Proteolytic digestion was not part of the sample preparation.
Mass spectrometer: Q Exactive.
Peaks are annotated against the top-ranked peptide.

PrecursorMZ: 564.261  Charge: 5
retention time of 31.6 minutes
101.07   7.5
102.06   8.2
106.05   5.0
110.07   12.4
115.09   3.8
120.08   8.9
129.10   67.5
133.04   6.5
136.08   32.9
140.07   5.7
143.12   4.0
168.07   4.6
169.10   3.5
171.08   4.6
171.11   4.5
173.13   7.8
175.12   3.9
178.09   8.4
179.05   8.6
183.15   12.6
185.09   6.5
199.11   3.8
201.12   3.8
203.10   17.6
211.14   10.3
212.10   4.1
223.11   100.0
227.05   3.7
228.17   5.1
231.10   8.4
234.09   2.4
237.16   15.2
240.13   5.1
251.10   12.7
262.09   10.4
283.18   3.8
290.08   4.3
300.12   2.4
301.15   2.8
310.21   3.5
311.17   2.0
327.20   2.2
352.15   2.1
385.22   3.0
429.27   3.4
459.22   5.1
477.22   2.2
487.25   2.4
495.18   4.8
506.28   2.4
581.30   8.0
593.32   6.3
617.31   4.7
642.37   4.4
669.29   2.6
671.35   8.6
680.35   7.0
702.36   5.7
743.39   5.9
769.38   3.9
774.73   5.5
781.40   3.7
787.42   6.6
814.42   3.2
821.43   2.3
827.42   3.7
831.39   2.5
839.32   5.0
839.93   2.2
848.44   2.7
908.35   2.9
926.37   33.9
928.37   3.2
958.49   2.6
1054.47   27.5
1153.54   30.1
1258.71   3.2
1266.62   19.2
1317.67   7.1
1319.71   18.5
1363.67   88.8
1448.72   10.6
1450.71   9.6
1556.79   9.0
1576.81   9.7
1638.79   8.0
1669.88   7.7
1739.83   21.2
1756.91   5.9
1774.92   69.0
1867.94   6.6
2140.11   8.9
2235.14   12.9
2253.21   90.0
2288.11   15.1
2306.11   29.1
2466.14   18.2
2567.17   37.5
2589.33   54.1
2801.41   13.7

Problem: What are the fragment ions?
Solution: immonium E (102.06); immonium H (110.07); immonium F (120.08); immonium C(cam) (133.04); immonium Y (136.08); y1+ (179.05); int. PI-CO (183.15); int. SP (185.09); int. PI (211.14); a2+ (223.11); int. VK (228.17); int. TC[Carbamidomethyl]-CO (234.09); b2+ (251.10); int. TC[Carbamidomethyl] (262.09); y2-H2O+ (290.08); int. PIV (310.21); b3+ (352.15); y20+++ (769.38); y7+ (926.37); y8+ (1054.47); y9+ (1153.54); y10+ (1266.62); y11+ (1363.67); y12+ (1450.71); y14+ (1638.79); y15+ (1739.83); y16+ (1867.94); y20-H2O+ (2288.11); y20+ (2306.11); y21+ (2466.14); y22+ (2567.17)

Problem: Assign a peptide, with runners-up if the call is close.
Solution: SYTC[Carbamidomethyl]EATHKTSTSPIVKSFNRNEC[Carbamidomethyl] (confidence 0.90)
Another precursor seems to contribute: TETQEKNTLPTKETIEQEKRSEIS (5+), giving y1+ (106.05); b2+ (231.10); y7+ (848.44); y12+ (1448.72); y13+ (1576.81); y15+ (1774.92); y22+ (2589.33)